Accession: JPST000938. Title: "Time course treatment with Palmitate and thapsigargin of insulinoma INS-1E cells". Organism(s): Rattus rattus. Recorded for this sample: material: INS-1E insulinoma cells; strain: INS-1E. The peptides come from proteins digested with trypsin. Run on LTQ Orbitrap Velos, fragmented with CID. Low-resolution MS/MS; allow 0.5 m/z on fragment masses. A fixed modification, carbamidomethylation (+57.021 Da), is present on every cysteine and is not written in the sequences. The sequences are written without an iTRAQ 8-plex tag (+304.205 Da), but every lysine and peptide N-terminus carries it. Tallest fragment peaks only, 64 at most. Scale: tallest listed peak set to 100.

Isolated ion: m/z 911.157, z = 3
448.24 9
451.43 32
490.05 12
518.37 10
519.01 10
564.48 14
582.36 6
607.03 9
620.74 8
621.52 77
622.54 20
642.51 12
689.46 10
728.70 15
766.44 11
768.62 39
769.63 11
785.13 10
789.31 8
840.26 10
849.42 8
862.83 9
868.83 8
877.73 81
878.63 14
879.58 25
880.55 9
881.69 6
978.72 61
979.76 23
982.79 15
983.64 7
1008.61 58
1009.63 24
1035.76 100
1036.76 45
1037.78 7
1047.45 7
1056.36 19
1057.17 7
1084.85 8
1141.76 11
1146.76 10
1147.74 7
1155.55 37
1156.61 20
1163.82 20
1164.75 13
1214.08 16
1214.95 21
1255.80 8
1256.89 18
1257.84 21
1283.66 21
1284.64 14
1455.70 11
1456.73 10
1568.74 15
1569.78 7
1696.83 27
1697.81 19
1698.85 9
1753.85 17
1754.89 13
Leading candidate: GW[+31.9898]GELEFGAGDLQGPLFGLK (strong, 85%)
Modified residues: dioxidation on W2; Measured neutral mass: 2730.449 Da; Residues whose order the peaks leave open: G1-E4, G10-D11
Peak annotations:
  451.43 y(1)
  564.48 y(2)
  621.52 y(3)
  768.62 y(4)
  881.69 y(5)
  978.72 y(6)
  490.05 y(6)^2
  1035.76 y(7)
  518.37 y(7)^2
  1163.82 y(8)
  582.36 y(8)^2
  789.31 y(13)^2
  862.83 y(14)^2
  766.44 b(4)
  879.58 b(5)
  1008.61 b(6)
  1155.55 b(7)
  607.03 b(8)^2
  1283.66 b(9)
  642.51 b(9)^2
  1455.70 b(11)
  728.70 b(11)^2
  1568.74 b(12)
  785.13 b(12)^2
  1696.83 b(13)
  1753.85 b(14)
  877.73 b(14)^2
  982.79 b(16)^2
  1056.36 b(17)^2
  1084.85 b(18)^2
  1146.76 y(8)-NH3
  840.26 b(13)-H2O^2
  1255.80 a(9)
  622.54 y(3) 13C
  769.63 y(4) 13C
  880.55 b(5) 13C
  979.76 y(6) 13C
  1009.63 b(6) 13C
  1036.76 y(7) 13C
  1147.74 y(8)-NH3 13C
  1156.61 b(7) 13C
  1164.75 y(8) 13C
  1284.64 b(9) 13C
  1456.73 b(11) 13C
  1569.78 b(12) 13C
  1697.81 b(13) 13C
  1754.89 b(14) 13C